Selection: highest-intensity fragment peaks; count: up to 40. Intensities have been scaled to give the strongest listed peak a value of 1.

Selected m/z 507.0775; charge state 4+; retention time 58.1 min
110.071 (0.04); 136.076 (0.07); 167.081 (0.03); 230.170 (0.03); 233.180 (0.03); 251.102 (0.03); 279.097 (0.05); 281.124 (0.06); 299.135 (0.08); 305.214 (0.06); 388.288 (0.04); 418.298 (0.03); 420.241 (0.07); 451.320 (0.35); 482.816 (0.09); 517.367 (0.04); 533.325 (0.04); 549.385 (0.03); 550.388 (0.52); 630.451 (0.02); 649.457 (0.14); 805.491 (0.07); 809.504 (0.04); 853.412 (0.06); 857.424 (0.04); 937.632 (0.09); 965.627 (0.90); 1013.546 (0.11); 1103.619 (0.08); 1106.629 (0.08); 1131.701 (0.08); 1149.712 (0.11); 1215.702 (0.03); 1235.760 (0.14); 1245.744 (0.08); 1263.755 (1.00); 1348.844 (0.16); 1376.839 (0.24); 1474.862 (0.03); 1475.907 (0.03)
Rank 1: (tmtpro)-DLK(tmtpro)PSNIVVK(tmtpro) (firm, 99%)
Modified residues: a TMTpro tag on the N-terminus, a TMTpro tag on K3 and a TMTpro tag on K10; Formula: C74[13C]21H164N16[15N]6O24; Bond coverage: 8 of 9; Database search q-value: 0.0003; Order not fixed by the main ion series: P4-S5
Fragment matches: 281.124 -> internal PSN-H2O; 299.135 -> internal PSN; 305.214 -> intact tag; 420.241 -> b1; 451.320 -> y1; 533.325 -> b2; 550.388 -> y2; 649.457 -> y3; 937.632 -> a3; 965.627 -> b3; 1131.701 -> b5-H2O; 1149.712 -> b5; 1235.760 -> a6; 1245.744 -> b6-H2O; 1263.755 -> b6; 1348.844 -> a7; 1376.839 -> b7; 1475.907 -> b8

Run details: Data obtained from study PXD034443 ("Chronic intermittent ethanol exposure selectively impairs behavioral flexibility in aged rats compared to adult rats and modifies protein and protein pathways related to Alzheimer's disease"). Sample from Rattus norvegicus. Conditions of this sample: material: hippocampus; time: aged (70 weeks old at start); tmt mix: ethanol gavage and water gavage rats; fraction: 15. enzyme=trypsin. These spectra were measured on Q Exactive HF.